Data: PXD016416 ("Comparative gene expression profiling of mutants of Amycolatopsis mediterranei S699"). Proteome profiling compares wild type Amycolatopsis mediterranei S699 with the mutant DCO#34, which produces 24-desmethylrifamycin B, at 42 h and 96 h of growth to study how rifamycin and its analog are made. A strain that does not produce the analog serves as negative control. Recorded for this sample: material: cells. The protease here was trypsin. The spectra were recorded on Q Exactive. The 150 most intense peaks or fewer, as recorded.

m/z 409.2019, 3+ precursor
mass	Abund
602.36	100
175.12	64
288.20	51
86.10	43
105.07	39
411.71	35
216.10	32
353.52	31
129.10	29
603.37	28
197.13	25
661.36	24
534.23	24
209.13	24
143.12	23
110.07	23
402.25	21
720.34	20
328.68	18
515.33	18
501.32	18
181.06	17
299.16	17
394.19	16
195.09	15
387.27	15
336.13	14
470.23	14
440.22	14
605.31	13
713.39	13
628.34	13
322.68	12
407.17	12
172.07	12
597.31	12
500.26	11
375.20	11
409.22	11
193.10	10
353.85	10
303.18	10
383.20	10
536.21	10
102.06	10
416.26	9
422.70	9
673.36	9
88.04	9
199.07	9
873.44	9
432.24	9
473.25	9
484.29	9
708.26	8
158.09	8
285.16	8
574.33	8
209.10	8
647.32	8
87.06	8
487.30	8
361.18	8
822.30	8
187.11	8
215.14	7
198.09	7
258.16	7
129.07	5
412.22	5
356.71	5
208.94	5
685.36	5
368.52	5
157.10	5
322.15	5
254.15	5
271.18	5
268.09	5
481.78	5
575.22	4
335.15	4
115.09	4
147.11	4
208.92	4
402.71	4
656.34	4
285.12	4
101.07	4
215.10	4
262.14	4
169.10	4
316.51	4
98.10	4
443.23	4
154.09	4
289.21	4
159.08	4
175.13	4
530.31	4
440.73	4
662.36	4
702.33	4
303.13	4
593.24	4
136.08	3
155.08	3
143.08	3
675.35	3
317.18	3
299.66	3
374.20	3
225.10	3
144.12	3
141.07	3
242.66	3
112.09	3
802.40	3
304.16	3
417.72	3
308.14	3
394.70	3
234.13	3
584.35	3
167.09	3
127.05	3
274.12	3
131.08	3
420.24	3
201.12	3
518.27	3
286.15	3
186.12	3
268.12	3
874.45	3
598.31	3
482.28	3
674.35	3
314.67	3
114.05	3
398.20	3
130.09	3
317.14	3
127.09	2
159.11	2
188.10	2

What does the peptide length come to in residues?
11 residues in total.

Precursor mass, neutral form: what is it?
Result 1224.584 Da; calc: (m/z − 1.00728) × 3.

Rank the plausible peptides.
QSHAEGDNVLR [0.99]

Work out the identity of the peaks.
86.10: L/I immonium, 87.06: N immonium, 88.04: D immonium, 101.07: a1, 102.06: E immonium, 110.07: H immonium, 112.09: R-NH3 immonium, 158.09: y1-NH3, 175.12: y1, 188.10: a2, 198.09: b2-H2O, 199.07: b2-NH3, 216.10: b2, 271.18: y2-NH3, 288.20: y2, 289.21: y2 M+1, 335.15: b3-H2O, 336.13: b3-NH3, 387.27: y3, 407.17: b4-NH3, 484.29: y4-NH3, 501.32: y4, 536.21: b5-NH3, 593.24: b6-NH3, 656.34: y6-NH3, 673.36: y6, 708.26: b7-NH3, 802.40: y7, 822.30: b8-NH3, 873.44: y8